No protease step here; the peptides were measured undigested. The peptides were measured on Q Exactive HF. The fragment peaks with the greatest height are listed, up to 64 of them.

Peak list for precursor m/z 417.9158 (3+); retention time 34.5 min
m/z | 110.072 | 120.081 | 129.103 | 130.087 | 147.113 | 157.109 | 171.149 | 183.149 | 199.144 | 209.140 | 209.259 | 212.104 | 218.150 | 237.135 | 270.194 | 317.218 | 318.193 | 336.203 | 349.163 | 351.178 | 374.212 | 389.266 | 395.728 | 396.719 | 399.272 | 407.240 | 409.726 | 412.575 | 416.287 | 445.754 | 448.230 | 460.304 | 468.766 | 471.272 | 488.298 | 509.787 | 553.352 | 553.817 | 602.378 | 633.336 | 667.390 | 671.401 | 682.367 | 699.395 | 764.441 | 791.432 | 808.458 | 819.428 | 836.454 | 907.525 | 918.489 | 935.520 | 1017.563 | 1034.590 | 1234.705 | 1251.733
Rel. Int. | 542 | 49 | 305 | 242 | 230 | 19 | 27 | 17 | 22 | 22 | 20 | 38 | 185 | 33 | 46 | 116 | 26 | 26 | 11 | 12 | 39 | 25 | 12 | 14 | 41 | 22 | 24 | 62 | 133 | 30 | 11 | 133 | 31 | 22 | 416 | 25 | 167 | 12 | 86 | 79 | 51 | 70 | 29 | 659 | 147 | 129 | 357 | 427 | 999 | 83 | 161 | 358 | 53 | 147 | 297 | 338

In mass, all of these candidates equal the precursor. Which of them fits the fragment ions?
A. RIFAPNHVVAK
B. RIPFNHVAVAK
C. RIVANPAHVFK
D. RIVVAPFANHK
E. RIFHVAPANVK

A, sequence RIFAPNHVVAK. The b and y ions that match come to 13 for A, 6 for B, 2 for C, 2 for D and 2 for E.

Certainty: almost certain
Fragment ions:
y1: 147.113
y2: 218.150
y3: 317.218
y4: 416.287
y5: 553.352
y6: 667.390
y7: 764.441
b2: 270.194
b4: 488.298
b6: 699.395
b7: 836.454
b8: 935.520
b9: 1034.590
y1-H2O: 129.103
y1-NH3: 130.087
y7-NH3^2: 374.212
b4-NH3: 471.272
b6-NH3: 682.367
b7-NH3: 819.428
b7-H2O^2: 409.726
b8-NH3: 918.489
b9-NH3: 1017.563
a3: 389.266
a4: 460.304
a6: 671.401
a7: 808.458
a8: 907.525
precursor: 1251.733
int(VV-CO): 171.149
int(VV): 199.144
int(HV-CO): 209.140
int(PN): 212.104
int(HV): 237.135
int(HVV): 336.203
int(PNH): 349.163
int(NHV): 351.178
int(HVVA): 407.240
int(PNHV): 448.230
imm H: 110.072
imm F: 120.081